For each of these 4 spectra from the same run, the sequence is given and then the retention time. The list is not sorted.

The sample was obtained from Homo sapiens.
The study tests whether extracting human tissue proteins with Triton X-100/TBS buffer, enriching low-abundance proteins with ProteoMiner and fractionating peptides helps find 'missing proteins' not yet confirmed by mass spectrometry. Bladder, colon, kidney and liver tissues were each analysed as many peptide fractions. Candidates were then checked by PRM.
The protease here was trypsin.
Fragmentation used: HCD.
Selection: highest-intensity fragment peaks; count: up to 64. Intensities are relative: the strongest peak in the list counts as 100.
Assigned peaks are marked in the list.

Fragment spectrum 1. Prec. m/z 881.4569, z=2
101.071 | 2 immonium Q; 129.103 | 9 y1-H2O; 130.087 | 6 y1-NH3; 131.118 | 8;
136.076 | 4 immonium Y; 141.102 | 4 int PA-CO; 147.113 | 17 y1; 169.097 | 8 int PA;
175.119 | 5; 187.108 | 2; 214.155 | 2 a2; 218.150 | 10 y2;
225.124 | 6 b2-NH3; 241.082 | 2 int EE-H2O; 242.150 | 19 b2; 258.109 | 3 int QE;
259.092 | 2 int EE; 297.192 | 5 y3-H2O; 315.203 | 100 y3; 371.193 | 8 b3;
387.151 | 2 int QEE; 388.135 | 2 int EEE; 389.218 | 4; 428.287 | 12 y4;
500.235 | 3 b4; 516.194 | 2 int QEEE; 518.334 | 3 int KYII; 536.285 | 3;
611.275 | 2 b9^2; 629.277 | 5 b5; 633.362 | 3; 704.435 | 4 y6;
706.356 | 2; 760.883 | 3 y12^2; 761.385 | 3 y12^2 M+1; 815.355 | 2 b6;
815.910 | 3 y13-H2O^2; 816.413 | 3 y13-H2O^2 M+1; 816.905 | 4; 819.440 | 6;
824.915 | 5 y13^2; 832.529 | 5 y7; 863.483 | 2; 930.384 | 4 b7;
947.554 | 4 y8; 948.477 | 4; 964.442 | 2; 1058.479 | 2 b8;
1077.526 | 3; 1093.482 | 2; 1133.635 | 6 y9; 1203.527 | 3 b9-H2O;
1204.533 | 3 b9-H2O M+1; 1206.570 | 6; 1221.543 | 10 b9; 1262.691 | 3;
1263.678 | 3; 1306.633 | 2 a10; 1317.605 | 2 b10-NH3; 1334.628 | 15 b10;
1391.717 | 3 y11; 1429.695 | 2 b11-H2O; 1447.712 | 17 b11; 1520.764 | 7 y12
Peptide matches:
#1 IQEEEWDKYIIPAK (0.99)
RT: 66.3 min

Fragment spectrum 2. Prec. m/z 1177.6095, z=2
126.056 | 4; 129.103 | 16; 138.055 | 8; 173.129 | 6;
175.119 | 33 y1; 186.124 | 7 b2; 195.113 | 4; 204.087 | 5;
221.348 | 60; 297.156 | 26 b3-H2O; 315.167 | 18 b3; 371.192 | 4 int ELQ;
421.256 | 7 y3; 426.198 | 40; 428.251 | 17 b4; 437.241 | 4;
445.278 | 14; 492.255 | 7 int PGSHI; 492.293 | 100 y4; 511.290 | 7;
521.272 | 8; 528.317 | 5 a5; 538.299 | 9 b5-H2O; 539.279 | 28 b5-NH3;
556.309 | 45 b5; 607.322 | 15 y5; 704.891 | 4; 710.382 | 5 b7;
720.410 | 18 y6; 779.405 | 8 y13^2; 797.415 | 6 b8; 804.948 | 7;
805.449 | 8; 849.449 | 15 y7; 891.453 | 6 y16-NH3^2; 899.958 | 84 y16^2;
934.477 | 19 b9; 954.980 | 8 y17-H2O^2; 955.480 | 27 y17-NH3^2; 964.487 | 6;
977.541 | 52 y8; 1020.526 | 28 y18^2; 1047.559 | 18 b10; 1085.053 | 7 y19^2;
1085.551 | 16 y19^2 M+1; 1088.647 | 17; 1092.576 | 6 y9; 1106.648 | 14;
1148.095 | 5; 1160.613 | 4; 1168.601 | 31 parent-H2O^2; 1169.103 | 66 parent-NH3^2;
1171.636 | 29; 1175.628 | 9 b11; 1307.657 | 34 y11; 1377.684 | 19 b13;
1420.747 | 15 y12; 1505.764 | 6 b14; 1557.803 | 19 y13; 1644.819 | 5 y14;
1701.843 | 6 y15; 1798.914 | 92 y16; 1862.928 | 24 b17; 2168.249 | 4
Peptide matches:
#1 GKELQPGSHIQSDKEIDAFVR (0.99)
RT: 46.5 min

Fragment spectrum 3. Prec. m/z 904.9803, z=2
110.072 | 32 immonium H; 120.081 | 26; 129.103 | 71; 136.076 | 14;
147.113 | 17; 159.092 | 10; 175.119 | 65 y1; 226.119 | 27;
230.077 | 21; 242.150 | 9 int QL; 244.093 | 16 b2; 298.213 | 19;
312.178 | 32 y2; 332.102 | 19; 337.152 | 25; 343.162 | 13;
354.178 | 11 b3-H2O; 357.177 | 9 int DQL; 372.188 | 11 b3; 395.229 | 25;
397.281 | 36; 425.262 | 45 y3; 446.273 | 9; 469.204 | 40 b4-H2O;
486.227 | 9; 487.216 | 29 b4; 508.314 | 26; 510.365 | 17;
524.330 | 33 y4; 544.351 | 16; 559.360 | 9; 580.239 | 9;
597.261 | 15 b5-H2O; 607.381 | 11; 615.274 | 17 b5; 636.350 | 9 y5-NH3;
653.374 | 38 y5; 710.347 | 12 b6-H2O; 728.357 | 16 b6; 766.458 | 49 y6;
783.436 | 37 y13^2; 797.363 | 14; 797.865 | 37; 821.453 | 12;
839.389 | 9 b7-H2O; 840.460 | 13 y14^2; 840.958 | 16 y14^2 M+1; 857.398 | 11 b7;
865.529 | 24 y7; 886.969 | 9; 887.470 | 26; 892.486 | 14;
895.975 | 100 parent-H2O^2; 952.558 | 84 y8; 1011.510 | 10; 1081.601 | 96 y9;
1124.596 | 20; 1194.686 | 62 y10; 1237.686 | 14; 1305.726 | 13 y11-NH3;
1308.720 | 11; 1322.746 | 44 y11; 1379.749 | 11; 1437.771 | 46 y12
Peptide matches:
#1 ENKDQLESVLEVLHR (0.99)
RT: 73.4 min

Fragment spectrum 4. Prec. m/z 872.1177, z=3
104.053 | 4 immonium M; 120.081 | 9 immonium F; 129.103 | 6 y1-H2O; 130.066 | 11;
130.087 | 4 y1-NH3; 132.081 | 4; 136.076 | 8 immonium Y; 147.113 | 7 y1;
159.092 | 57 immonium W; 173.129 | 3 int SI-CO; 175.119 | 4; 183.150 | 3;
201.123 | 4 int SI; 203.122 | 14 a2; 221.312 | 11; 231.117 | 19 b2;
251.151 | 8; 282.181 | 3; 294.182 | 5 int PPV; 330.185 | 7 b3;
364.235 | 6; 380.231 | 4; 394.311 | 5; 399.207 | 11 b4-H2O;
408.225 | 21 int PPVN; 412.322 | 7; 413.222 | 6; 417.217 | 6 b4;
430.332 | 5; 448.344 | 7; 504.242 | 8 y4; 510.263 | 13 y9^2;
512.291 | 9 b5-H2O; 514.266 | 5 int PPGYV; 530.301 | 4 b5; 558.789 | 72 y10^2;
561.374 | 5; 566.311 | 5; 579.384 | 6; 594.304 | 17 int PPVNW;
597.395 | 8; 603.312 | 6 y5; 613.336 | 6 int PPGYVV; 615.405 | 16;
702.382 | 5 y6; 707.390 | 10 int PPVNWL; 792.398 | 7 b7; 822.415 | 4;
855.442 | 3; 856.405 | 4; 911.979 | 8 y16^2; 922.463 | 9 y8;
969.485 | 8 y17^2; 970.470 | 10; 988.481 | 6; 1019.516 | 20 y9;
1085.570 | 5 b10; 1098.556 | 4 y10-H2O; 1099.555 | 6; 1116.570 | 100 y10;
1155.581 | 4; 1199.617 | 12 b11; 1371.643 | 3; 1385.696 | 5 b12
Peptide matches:
#1 MVVSIFDPPVNWLPPGYVVNQDK (0.99)
RT: 103.5 min